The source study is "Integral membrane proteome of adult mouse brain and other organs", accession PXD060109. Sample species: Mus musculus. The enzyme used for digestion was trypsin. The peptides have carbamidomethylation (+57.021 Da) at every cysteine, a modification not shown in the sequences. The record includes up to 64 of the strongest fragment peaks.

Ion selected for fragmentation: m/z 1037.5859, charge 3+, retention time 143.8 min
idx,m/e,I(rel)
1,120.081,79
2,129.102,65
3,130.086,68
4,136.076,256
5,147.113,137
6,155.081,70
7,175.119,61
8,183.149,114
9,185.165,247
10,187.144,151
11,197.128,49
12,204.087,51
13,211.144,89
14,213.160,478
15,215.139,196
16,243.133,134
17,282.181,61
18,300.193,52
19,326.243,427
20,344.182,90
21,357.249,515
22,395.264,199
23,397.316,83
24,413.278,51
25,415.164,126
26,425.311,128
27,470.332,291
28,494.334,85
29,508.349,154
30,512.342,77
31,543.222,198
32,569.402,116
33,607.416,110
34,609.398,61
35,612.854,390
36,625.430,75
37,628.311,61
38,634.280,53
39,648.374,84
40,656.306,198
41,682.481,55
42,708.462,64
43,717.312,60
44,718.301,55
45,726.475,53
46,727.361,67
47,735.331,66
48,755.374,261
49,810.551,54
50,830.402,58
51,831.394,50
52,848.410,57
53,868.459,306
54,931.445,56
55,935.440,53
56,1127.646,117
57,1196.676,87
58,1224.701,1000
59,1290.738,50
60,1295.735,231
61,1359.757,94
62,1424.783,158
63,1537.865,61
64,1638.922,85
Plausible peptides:
- LVLVSITLENNYLTLEAPGMEQIVLPIK (99%)
Calculated monoisotopic mass: 3109.7349 Da
Precursor mass error: +0.3 ppm
Source protein: Mitochondrial amidoxime reducing component 2 (Mtarc2, Q922Q1)
Observed mass: 3109.736 Da
Stretches of unproven order: L1-V2, L8-Y12, G19-E21, P26-I27
Ion assignments: 129.102 [y1-H2O]; 130.086 [y1-NH3]; 136.076 [imm Y]; 147.113 [y1]; 155.081 [internal-PG]; 183.149 [internal-LP-CO]; 185.165 [a2]; 187.144 [internal-IT-CO]; 197.128 [internal-IT-H2O]; 211.144 [internal-LP]; 213.160 [b2]; 215.139 [internal-IT]; 243.133 [internal-LE]; 282.181 [internal-LVS-H2O]; 300.193 [internal-LVS]; 326.243 [b3]; 344.182 [internal-TLE]; 357.249 [y3]; 397.316 [a4]; 413.278 [internal-LVSI]; 415.164 [internal-PGME]; 425.311 [b4]; 470.332 [y4]; 494.334 [b5-H2O]; 512.342 [b5]; 543.222 [internal-PGMEQ]; 569.402 [y5]; 607.416 [b6-H2O]; 612.854 [y11(2+)]; 625.430 [b6]; 648.374 [y12(2+)]; 656.306 [internal-PGMEQI]; 682.481 [y6]; 708.462 [b7-H2O]; 726.475 [b7]; 810.551 [y7]; 1127.646 [y10]; 1224.701 [y11]; 1295.735 [y12]; 1359.757 [b12]; 1424.783 [y13]; 1537.865 [y14]; 1638.922 [y15]